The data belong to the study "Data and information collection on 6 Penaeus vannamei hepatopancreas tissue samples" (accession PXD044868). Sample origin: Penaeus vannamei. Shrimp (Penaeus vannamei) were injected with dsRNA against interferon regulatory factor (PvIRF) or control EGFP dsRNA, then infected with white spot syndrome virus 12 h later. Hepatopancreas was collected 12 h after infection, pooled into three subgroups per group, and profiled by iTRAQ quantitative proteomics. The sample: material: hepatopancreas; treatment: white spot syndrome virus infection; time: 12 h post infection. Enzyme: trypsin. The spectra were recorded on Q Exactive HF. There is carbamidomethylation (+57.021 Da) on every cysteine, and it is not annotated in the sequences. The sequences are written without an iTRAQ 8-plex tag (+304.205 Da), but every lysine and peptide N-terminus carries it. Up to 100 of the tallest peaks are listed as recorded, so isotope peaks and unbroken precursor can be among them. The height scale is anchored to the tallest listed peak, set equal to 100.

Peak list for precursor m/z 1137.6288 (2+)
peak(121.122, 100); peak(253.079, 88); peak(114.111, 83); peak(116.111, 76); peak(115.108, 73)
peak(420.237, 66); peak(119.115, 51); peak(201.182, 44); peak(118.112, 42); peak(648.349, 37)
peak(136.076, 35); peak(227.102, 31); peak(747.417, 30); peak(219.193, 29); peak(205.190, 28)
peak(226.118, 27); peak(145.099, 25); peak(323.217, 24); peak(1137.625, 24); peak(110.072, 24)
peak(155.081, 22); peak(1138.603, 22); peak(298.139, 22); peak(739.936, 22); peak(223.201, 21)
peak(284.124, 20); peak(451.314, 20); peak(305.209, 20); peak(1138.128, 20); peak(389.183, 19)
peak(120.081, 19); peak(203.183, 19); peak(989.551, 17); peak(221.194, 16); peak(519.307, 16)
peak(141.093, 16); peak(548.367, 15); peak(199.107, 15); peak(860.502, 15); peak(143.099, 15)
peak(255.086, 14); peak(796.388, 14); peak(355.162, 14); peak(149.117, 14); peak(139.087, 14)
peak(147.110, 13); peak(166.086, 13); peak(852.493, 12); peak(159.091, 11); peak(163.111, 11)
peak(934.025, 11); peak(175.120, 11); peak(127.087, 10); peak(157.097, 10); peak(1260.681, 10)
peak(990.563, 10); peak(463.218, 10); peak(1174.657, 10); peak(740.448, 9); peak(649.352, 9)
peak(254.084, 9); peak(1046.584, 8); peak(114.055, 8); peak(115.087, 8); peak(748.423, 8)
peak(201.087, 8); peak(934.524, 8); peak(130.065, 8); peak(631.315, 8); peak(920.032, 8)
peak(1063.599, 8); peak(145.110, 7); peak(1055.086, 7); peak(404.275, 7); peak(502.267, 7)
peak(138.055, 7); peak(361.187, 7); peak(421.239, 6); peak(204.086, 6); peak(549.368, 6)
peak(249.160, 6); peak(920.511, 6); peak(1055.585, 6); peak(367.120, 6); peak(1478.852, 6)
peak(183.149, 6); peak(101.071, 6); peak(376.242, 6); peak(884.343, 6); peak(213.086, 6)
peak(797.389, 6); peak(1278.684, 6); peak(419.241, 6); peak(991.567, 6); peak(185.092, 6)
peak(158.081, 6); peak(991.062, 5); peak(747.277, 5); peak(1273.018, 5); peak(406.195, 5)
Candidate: DVEVLEGKPQYLEF (confidence 99%)
PTMs: only the fixed ones | Formula: C91[13C]14H164N22[15N]2O31 | Matched intensity: 48% | Taxon: Penaeus vannamei | Cleavage: one end was not made by the enzyme | Order not fixed by the main ion series: G7-K8, P9-Q10, L12-E13
Peaks accounted for:
Imm-Q: 101.071
tag reporter: 114.111
tag reporter: 115.108
tag reporter: 116.111
tag reporter: 118.112
tag reporter: 119.115
tag reporter: 121.122
Imm-Y: 136.076
y1: 166.086
int(PQY): 389.183
int(YLE): 406.195
b1: 420.237
b1 13C: 421.239
int(PQYL): 502.267
b2: 519.307
b3: 648.349
b3 13C: 649.352
b8^2: 739.936
b4: 747.417
b4 13C: 748.423
y6: 796.388
y6 13C: 797.389
b10^2: 852.493
b5: 860.502
b11^2: 934.025
b11^2 13C: 934.524
b6: 989.551
b6 13C: 990.563
b6 13C2: 991.567
b13^2: 1055.086
b13^2 13C: 1055.585
precursor^2: 1137.625
precursor^2 13C: 1138.128
b8: 1478.852